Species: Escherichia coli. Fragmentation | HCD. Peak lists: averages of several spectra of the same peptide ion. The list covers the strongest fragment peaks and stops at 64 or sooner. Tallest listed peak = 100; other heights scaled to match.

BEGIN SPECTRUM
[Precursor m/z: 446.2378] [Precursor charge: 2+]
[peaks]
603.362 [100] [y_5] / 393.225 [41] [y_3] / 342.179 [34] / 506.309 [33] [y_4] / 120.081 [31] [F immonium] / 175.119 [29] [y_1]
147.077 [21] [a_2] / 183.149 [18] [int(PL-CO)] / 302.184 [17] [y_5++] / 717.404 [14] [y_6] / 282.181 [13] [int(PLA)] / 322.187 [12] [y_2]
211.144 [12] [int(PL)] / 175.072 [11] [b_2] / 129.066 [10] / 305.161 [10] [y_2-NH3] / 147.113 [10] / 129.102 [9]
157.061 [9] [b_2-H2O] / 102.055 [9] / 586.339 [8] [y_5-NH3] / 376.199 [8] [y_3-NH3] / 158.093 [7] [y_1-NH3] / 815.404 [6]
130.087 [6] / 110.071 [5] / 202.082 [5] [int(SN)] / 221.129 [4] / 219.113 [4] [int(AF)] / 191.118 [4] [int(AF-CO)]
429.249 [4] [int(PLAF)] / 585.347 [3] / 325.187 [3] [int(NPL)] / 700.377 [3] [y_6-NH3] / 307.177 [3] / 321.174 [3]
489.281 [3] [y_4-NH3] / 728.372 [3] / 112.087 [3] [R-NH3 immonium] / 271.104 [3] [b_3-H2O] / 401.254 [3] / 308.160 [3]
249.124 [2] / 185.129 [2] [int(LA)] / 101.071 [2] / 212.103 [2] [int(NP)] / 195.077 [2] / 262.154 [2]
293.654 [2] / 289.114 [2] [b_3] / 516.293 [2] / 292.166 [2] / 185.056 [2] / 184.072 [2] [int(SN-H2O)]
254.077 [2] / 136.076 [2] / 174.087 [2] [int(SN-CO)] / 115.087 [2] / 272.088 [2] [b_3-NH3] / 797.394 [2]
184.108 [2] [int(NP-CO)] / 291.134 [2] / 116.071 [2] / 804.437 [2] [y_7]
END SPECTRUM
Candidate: SSNPLAFR (confidence 99%)
Formula: C39H62N12O12
Share of listed intensity explained: 76%
Protein: Xylose isomerase (xylA, P00944)
Residues: 18-25
Residues the ladder does not order: none